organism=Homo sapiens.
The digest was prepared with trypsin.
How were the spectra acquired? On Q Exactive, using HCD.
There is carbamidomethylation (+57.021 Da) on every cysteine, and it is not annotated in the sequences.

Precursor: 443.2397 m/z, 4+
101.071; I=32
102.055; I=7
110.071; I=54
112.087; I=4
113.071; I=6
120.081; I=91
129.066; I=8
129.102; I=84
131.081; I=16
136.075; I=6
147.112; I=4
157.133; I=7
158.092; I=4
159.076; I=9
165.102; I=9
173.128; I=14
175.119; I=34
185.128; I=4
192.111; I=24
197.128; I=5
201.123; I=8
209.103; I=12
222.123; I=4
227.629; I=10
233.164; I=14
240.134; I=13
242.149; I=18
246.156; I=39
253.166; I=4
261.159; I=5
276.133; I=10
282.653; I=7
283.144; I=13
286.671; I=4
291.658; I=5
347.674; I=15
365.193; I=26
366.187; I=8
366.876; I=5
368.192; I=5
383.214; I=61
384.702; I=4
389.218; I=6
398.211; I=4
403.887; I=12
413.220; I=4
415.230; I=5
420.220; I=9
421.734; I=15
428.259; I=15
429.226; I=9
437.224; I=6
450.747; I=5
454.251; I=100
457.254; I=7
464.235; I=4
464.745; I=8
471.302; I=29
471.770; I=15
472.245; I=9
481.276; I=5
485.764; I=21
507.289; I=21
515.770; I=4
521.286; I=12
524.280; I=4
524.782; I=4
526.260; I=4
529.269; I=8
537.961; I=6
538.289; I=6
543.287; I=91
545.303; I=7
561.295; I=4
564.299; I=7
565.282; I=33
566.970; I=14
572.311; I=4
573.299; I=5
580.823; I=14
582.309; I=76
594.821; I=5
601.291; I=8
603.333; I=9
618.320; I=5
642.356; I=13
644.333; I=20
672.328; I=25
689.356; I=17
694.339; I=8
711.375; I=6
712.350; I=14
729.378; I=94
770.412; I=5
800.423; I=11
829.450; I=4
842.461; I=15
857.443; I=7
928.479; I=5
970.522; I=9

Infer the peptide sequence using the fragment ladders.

The precursor's neutral mass is 1768.930 Da, given m/z 443.2397 and charge 4+.

y series read C-terminus first; origin at water plus a proton (19.018):
y1 175.119: +156.101 = R
y2 246.156: +71.037 = A
y3 383.214: +137.058 = H
y4 454.251: +71.037 = A
y5 582.309: +128.058 = Q
y6 729.378: +147.069 = F
y7 842.461: +113.083 = L/I
y? 970.522: +128.061 = a gap that could be Q, or A + G
Final y -> MH+: 799.41 = residues left unassigned

b ladder as read from the N-terminus, with a proton (1.007) as the base:
b2 159.076: +158.069 = a gap that could be A + S, or G + T
b4 428.259: +269.183 = a gap that could be L/I + R
b5 543.287: +115.028 = D
b6 672.328: +129.041 = E
b7 800.423: +128.095 = K
b8 857.443: +57.020 = G
b9 928.479: +71.036 = A

That gives <158.069><269.183>DEKGALFQAHAR; these steps do not settle the rest. Any L could be I.

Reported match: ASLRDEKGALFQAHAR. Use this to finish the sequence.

AS weighs 158.069, for the gap of 158.069.
LR weighs 269.185, for the gap of 269.183.
Calculated mass 1768.933 Da; observed 1768.930 Da.

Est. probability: 0.99
Peak annotations: y1+ = 175.119, y2+ = 246.156, y3+ = 383.214, y3++ = 192.111, y4+ = 454.251, y4++ = 227.629, y5+ = 582.309, y5++ = 291.658, y6+ = 729.378, y6++ = 365.193, y7+ = 842.461, y7++ = 421.734, y8++ = 457.254, y9+ = 970.522, y9++ = 485.764, y10+++ = 366.876, y14+++ = 537.961, y15+++ = 566.970, b2+ = 159.076, b4+ = 428.259, b5+ = 543.287, b6+ = 672.328, b7+ = 800.423, b8+ = 857.443, b8++ = 429.226, b9+ = 928.479, b9++ = 464.745, b10++ = 521.286, b11++ = 594.821, y1-NH3+ = 158.092, y3-NH3+ = 366.187, y4-NH3+ = 437.224, y5-NH3+ = 565.282, y5-NH3++ = 283.144, y6-NH3+ = 712.350, y7-NH3++ = 413.220, b5-NH3+ = 526.260, b8-H2O++ = 420.220, a2+ = 131.081, a6+ = 644.333, a8+ = 829.450, int GA = 129.066, int AL-CO = 157.133, int SL-CO = 173.128, int AL = 185.128, int SL = 201.123, int AH = 209.103, int LF-CO = 233.164, int GAL = 242.149, int LF = 261.159, int FQ = 276.133, int LFQ = 389.218, int RDEK = 529.269, imm(Q) = 101.071, imm(E) = 102.055, imm(H) = 110.071, imm(R-NH3) = 112.087, imm(F) = 120.081